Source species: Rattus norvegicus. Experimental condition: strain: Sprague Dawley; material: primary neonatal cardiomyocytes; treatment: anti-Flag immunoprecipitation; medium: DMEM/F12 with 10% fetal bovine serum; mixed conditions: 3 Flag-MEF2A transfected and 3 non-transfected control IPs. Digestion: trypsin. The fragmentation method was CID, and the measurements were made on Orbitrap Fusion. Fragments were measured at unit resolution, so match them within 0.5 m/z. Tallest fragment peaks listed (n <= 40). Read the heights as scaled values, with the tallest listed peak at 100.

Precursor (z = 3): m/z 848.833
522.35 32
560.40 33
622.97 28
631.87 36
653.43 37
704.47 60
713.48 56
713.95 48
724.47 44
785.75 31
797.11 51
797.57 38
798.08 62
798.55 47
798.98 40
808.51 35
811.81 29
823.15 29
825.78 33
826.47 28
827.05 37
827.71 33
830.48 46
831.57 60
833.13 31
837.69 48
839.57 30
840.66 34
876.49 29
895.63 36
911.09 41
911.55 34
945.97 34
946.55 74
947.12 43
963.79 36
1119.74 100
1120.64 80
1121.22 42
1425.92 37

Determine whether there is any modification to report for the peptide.
Yes. What should be reported: an iTRAQ 8-plex tag on the N-terminus, an iTRAQ 8-plex tag on K1 and an iTRAQ 8-plex tag on K15.

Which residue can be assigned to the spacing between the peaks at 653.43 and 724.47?
The separation is 71.04, consistent with alanine (A) at residue mass 71.04.

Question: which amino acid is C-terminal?
Lysine [K].

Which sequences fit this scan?
[iTRAQ8plex]-K[iTRAQ8plex]LTPITYPQGLAMAK[iTRAQ8plex] (secure)

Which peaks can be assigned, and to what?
[(522.35, "y2"), (653.43, "y3"), (724.47, "y4"), (837.69, "y5"), (1119.74, "y8"), (560.40, "y8^2"), (797.57, "y12^2"), (1425.92, "b7"), (713.48, "b7^2"), (826.47, "b9^2"), (911.09, "b11^2"), (946.55, "b12^2"), (876.49, "y6-H2O"), (622.97, "b6-H2O^2"), (1120.64, "y8 M+1")]

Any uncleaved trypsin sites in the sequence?
1; cleavage was missed after K1.

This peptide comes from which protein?
Ras-related C3 botulinum toxin substrate 1 (Rac1, Q6RUV5), residues 133 to 147; the same sequence is also encoded elsewhere (other genes: 1).